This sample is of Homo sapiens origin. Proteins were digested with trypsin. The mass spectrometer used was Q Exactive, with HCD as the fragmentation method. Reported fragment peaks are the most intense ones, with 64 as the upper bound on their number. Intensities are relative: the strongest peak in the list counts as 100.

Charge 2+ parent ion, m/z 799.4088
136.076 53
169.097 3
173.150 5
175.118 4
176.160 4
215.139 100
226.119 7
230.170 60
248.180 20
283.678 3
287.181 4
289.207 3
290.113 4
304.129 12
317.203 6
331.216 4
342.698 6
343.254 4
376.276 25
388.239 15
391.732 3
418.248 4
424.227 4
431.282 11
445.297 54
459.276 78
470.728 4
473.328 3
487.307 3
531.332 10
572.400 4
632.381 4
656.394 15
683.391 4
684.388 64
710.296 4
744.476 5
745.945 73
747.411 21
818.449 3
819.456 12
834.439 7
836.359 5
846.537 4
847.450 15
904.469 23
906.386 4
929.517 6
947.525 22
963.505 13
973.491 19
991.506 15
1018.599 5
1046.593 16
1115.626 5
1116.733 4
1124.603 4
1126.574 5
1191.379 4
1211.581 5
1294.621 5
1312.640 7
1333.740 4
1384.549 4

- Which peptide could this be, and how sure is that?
  (+229.16)-TGAPQYGSYGTAPV
Chance of being right: 99%

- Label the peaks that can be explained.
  {"136.076": "Y immonium", "169.097": "internal AP", "215.139": "y2", "226.119": "internal PQ", "230.170": "tag ion", "331.216": "b1", "388.239": "b2", "431.282": "a3", "459.276": "b3", "656.394": "a5", "684.388": "b5", "819.456": "a6", "847.450": "b6", "904.469": "b7", "963.505": "a8", "973.491": "b8-H2O", "991.506": "b8", "1211.581": "b10", "1294.621": "b11-H2O", "1312.640": "b11"}